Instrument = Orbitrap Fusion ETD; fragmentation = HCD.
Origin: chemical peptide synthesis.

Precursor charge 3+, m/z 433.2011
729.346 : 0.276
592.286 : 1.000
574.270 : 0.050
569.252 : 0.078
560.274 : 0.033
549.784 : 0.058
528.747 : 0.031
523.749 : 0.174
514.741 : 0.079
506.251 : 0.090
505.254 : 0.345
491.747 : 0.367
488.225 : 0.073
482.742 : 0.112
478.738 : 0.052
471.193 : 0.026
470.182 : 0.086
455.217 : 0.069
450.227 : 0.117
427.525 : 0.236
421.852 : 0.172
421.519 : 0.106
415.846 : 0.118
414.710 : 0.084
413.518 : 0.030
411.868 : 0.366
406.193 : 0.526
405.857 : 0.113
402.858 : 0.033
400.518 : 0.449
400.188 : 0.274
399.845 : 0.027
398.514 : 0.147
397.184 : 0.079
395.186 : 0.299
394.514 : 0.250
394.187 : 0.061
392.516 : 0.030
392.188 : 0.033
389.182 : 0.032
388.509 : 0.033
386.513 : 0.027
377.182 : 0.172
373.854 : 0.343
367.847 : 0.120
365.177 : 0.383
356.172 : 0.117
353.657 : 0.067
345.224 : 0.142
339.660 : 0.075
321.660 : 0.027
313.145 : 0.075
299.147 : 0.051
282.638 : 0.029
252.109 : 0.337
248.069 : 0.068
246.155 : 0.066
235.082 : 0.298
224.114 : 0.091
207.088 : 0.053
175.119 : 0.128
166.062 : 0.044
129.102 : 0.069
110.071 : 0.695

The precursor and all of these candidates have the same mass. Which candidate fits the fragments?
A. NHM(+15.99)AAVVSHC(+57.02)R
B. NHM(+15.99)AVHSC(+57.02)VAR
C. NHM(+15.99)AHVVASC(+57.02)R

(B)
Counting the matched b and y ions gives 7 for A, 14 for B and 8 for C.

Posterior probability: 99%
Peak labels: 110.071 immonium H | 175.119 y1 | 224.114 a2 | 235.082 b2-NH3 | 246.155 y2 | 248.069 internal SC(+57.02) | 252.109 b2 | 345.224 y3 | 353.657 b6²⁺ | 356.172 y6-H2O²⁺ | 365.177 y6²⁺ | 395.186 y10³⁺ | 406.193 y7-NH3²⁺ | 411.868 parent-CH4SO³⁺ | 414.710 y7²⁺ | 427.525 parent-NH3³⁺ | 450.227 y8²⁺ | 470.182 b4 | 471.193 b4 M+1 | 488.225 y4-NH3 | 491.747 y9-CH4SO²⁺ | 505.254 y4 | 506.251 y4 M+1 | 514.741 y9-H2O²⁺ | 523.749 y9²⁺ | 569.252 b5 | 574.270 y5-H2O | 592.286 y5 | 729.346 y6